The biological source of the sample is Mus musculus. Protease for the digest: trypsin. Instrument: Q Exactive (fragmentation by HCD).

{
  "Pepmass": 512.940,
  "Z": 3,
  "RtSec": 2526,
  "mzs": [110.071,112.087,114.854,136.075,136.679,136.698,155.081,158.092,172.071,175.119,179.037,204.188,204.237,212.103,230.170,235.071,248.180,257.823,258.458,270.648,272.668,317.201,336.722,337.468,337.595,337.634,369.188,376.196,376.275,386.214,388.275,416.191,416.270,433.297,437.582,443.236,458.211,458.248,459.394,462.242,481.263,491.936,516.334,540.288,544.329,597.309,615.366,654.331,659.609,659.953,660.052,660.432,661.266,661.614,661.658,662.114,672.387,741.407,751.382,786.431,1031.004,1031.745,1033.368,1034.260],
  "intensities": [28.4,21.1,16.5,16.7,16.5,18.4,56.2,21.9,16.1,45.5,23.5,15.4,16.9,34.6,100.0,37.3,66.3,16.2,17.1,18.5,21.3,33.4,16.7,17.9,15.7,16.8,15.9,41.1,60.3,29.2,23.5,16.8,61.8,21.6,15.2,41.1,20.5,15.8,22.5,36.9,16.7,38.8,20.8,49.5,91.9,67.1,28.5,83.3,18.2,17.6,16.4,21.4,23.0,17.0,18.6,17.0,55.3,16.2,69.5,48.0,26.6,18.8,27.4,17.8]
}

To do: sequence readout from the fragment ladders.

Precursor neutral mass is 1535.798 Da (m/z 512.940, charge state 3+).

In the y series, reading runs from the C-terminus and begins at water plus a proton (19.018):
y1 175.119: +156.101 = R
y 386.214: +211.095 = possibly N + P
y 443.236: +57.022 = G
y 540.288: +97.052 = P
y 597.309: +57.021 = G
y 654.331: +57.022 = G
y 751.382: +97.051 = P
Last y ion to MH+: 785.42 = residues left unassigned

b series from the N-terminal end, starting value H+ (1.007):
b1 317.201: +316.194 = S with the terminal +229.16
b2 416.270: +99.069 = V
b3 544.329: +128.059 = Q
b4 615.366: +71.037 = A
b5 672.387: +57.021 = G
b6 786.431: +114.044 = N

From these steps alone: (+229.16)-SVQAGNPGGPG<gap 211.095>R.

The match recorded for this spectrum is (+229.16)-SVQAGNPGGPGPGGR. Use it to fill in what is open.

The gap of 211.095 is PGG, calculated 211.096.
Its calculated mass is 1535.801 Da, and the precursor gives 1535.798.

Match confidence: 0.99
Fragment matches: 112.087: Imm-R-NH3, 155.081: int(PG), 158.092: y1-NH3, 172.071: int(GN), 175.119: y1, 212.103: int(NP), 230.170: whole tag, 270.648: y6++, 317.201: b1, 369.188: y4-NH3, 376.196: y9++, 386.214: y4, 388.275: a2, 416.270: b2, 443.236: y5, 516.334: a3, 540.288: y6, 544.329: b3, 597.309: y7, 615.366: b4, 654.331: y8, 672.387: b5, 751.382: y9, 786.431: b6